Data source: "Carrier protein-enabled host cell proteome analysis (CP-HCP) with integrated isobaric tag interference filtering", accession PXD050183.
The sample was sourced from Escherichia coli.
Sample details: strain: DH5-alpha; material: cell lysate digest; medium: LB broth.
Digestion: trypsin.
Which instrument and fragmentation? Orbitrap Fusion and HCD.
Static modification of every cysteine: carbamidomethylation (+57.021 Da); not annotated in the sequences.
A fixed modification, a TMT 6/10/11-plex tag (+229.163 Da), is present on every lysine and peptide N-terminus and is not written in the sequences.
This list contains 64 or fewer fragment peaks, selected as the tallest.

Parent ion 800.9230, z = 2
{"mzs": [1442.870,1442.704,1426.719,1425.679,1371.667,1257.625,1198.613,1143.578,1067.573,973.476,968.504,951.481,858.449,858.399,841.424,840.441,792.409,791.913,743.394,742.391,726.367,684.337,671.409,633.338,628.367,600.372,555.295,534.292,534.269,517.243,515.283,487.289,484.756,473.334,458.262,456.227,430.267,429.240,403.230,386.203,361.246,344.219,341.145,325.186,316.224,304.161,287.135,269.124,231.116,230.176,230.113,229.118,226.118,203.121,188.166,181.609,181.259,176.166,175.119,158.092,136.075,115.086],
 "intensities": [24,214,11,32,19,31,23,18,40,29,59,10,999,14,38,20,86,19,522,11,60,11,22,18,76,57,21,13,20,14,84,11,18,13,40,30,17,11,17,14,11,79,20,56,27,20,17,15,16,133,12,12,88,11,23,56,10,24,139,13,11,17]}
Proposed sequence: NNGIDPQVMVER (very strong)
Chemical formula: C64[13C]4H114N19[15N]O22S
Theoretical neutral mass: 1599.8242 Da
Bond coverage: 11 of 11
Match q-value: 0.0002
Protein: Leucine--tRNA ligase (leuS, Q8XBN8)
Species: Escherichia coli
Observed mass: 1599.831 Da
Peak annotations:
158.09  y1-17
175.12  y1
203.12  internal-VM-28
226.12  internal-PQ
229.12  internal-ID
231.12  internal-VM
287.14  y2-17
304.16  y2
316.22  a1
325.19  internal-PQV
341.15  internal-DPQ
344.22  b1
386.20  y3-17
403.23  y3
430.27  a2
456.23  internal-PQVM
458.26  b2
487.29  a3
515.28  b3
517.24  y4-17
534.27  y4
555.30  internal-PQVMV
628.37  b4
633.34  y5
684.34  internal-PQVMVE
726.37  b5-17
743.39  b5
791.91  parent-18^2+
792.41  parent-17^2+
840.44  b6
841.42  y7-17
858.45  y7
951.48  b7-17
968.50  b7
973.48  y8
1067.57  b8
1143.58  y10
1198.61  b9
1257.63  y11
1426.72  b11